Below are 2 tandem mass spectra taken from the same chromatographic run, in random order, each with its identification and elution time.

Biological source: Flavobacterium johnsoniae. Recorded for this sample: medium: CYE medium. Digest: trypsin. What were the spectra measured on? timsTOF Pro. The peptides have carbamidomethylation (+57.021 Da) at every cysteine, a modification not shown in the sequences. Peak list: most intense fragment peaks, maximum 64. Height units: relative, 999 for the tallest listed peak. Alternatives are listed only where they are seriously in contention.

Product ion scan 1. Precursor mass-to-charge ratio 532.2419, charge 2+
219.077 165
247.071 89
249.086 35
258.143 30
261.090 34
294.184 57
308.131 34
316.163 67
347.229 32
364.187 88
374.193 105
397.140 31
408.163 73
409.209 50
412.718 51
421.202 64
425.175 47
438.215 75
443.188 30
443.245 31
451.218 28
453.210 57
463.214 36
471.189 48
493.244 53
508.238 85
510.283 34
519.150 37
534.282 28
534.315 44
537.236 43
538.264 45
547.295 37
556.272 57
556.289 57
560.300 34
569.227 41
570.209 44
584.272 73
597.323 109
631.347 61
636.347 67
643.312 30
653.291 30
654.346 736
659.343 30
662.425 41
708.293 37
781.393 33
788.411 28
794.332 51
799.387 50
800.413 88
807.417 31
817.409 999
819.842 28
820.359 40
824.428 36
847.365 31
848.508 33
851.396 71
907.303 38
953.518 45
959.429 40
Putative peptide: DMYGSYISK
Certainty: very high
Fragment matches:
219.077 165 a2
247.071 89 b2
249.086 35 ?
258.143 30 ?
261.090 34 ?
294.184 57 ?
308.131 34 ?
316.163 67 ?
347.229 32 y3
364.187 88 internal-SYI
374.193 105 ?
397.140 31 ?
408.163 73 ?
409.209 50 y7++
412.718 51 ?
421.202 64 ?
425.175 47 ?
438.215 75 ?
443.188 30 ?
443.245 31 ?
451.218 28 internal-SYIS
453.210 57 ?
463.214 36 ?
471.189 48 internal-YGSY
493.244 53 ?
508.238 85 ?
510.283 34 y4
519.150 37 ?
534.282 28 ?
534.315 44 ?
537.236 43 ?
538.264 45 ?
547.295 37 ?
556.272 57 ?
556.289 57 ?
560.300 34 ?
569.227 41 ?
570.209 44 ?
584.272 73 ?
597.323 109 y5
631.347 61 ?
636.347 67 ?
643.312 30 ?
653.291 30 ?
654.346 736 y6
659.343 30 ?
662.425 41 ?
708.293 37 ?
781.393 33 ?
788.411 28 ?
794.332 51 ?
799.387 50 y7-H2O
800.413 88 ?
807.417 31 ?
817.409 999 y7
819.842 28 ?
820.359 40 ?
824.428 36 ?
847.365 31 ?
848.508 33 ?
851.396 71 ?
907.303 38 ?
953.518 45 ?
959.429 40 ?
Retention time: 36.3 min

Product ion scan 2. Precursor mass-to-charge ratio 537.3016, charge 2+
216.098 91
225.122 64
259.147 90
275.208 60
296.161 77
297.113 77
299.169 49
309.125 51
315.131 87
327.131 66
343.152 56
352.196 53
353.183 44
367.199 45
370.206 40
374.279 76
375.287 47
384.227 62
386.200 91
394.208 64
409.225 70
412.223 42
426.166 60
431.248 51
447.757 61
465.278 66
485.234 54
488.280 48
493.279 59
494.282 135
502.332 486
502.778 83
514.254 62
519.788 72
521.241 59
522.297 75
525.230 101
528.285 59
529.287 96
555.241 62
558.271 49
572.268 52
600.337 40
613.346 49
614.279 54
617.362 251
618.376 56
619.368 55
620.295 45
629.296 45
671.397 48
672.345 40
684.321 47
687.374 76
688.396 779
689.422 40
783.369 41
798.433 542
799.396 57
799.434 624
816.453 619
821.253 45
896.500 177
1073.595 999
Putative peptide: SGLQADGAVKK
Certainty: very high
Fragment matches:
216.098 91 ?
225.122 64 ?
259.147 90 ?
275.208 60 y2
296.161 77 ?
297.113 77 ?
299.169 49 internal-GLQ
309.125 51 ?
315.131 87 internal-QAD
327.131 66 ?
343.152 56 ?
352.196 53 ?
353.183 44 ?
367.199 45 ?
370.206 40 internal-GLQA
374.279 76 y3
375.287 47 ?
384.227 62 ?
386.200 91 b4
394.208 64 ?
409.225 70 ?
412.223 42 ?
426.166 60 ?
431.248 51 ?
447.757 61 ?
465.278 66 y9++
485.234 54 ?
488.280 48 ?
493.279 59 ?
494.282 135 ?
502.332 486 y5
502.778 83 ?
514.254 62 ?
519.788 72 ?
521.241 59 ?
522.297 75 ?
525.230 101 ?
528.285 59 ?
529.287 96 ?
555.241 62 b6-NH3
558.271 49 ?
572.268 52 b6
600.337 40 y6-NH3
613.346 49 ?
614.279 54 ?
617.362 251 y6
618.376 56 ?
619.368 55 ?
620.295 45 ?
629.296 45 b7
671.397 48 ?
672.345 40 ?
684.321 47 ?
687.374 76 ?
688.396 779 y7
689.422 40 ?
783.369 41 ?
798.433 542 y8-H2O
799.396 57 b9
799.434 624 y8-NH3
816.453 619 y8
821.253 45 ?
896.500 177 ?
1073.595 999 precursor
Retention time: 9.7 min